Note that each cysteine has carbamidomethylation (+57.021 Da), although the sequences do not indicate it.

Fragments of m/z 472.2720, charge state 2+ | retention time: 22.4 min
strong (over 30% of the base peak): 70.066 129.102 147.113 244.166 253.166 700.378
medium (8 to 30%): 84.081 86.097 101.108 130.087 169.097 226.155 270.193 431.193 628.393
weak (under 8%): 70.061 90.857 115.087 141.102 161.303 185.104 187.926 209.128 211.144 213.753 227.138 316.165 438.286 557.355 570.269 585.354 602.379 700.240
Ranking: {"LRPAFDPK": "99%"}
Modifications: none
Chemical formula: C44H70N12O11
Calculated mass: 942.5287 Da
Error: +0.8 ppm
Explained intensity: 90%
Backbone bonds with an ion: 5 of 7
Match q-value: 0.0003
Neutral mass: 942.529 Da
Order taken from the database: L1-R2, P3-A4
Marked peaks: 244.166 = y2 | 700.378 = b6 | 253.166 = b2-NH3 | 70.066 = immonium P | 147.113 = y1 | 129.102 = y1-H2O | 84.081 = immonium K-NH3 | 226.155 = y2-H2O | 270.193 = b2 | 431.193 = int. PAFD | 130.087 = y1-NH3 | 169.097 = int. PA | 86.097 = immonium L/I | 101.108 = immonium K | 557.355 = a5 | 316.165 = int. PAF | 585.354 = b5 | 141.102 = int. PA-CO | 227.138 = y2-NH3 | 438.286 = b4

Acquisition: Sampled organism(s): Hyphomicrobium sp. MC8b. Conditions of this sample: strain: MC8b; material: cells; medium: mineral minimal medium; time: exponential phase; genome: PRJEB40967. For digestion, trypsin was used. Source instrument: Q Exactive HF.